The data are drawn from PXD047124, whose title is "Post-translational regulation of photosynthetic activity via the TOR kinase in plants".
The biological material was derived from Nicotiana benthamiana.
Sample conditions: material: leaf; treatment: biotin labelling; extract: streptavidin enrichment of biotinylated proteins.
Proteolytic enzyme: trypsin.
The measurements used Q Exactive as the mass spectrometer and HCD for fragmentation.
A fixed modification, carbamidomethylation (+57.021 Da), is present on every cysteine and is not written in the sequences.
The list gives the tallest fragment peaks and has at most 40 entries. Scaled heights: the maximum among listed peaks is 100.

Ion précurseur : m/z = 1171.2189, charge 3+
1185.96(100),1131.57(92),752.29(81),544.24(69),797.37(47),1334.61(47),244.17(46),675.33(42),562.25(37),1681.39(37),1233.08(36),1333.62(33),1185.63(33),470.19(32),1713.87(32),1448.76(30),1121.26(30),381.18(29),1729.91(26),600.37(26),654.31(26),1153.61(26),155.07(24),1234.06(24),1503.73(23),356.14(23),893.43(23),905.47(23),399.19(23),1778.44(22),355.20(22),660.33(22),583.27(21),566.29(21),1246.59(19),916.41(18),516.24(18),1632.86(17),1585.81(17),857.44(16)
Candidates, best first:
1. [Gln->pyro-Glu]-QSLSYLDGSLPGDYGFDPLGLSDPEGTGGFIEPK (confidence 90%)
PTMs: cyclisation to pyroglutamate on the N-terminus
Molecular formula: C159H231N35O55
Precursor mass error: -0.2 ppm
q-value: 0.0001
Observed mass: 3510.635 Da
Order not fixed by the main ion series: Q1-S4, D7-L10, P11-D17, P18-L19, G20-L21, P24-E25, G26-E32, P33-K34
Fragment annotation: 244.17 is y2 +PK, 905.47 is y9, 1131.57 is y11 +PE, 566.29 is y11(2+), 1246.59 is y12 +D, 1333.62 is y13 +S, 1503.73 is y15 +GL, 1713.87 is y17 +PL, 857.44 is y17(2+), 1233.08 is y24(2+), 399.19 is b4, 562.25 is b5 +Y, 675.33 is b6 +L, 355.20 is y3-H2O, 381.18 is b4-H2O, 544.24 is b5-H2O, 916.41 is b9-H2O